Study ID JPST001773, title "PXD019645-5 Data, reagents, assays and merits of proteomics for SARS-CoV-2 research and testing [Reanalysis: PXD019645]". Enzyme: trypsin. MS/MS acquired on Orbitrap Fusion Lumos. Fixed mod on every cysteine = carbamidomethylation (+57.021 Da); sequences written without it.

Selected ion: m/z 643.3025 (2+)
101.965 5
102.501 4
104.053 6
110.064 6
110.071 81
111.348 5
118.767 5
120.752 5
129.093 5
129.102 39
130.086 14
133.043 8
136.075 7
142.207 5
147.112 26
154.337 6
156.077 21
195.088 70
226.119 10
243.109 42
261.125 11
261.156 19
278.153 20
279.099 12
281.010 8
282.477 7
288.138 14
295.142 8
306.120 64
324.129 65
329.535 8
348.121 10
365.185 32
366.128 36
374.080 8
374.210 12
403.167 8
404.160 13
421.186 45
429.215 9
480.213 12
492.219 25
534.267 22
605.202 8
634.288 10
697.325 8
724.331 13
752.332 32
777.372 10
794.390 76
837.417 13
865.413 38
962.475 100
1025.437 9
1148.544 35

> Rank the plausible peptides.
HGEPAPYLCNK [99%]

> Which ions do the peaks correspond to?
962.475 y8, 110.071 imm(H), 794.390 y6, 195.088 b2, 324.129 b3, 306.120 b3-H2O, 421.186 b4, 129.102 y1-H2O, 865.413 b8, 1148.544 y10, 752.332 b7, 147.112 y1, 492.219 b5, 534.267 y4, 261.156 y2, 130.086 y1-NH3, 404.160 y3-NH3, 374.210 internal PYL, 261.125 internal PY, 634.288 prec-H2O++, 777.372 y6-NH3, 429.215 internal PAPY, 1025.437 b9, 133.043 imm(C(cam)), 697.325 y5, 403.167 b4-H2O, 295.142 b6++, 136.075 imm(Y)

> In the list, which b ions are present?
b2, b3, b4, b5, b6, b7, b8 and b9.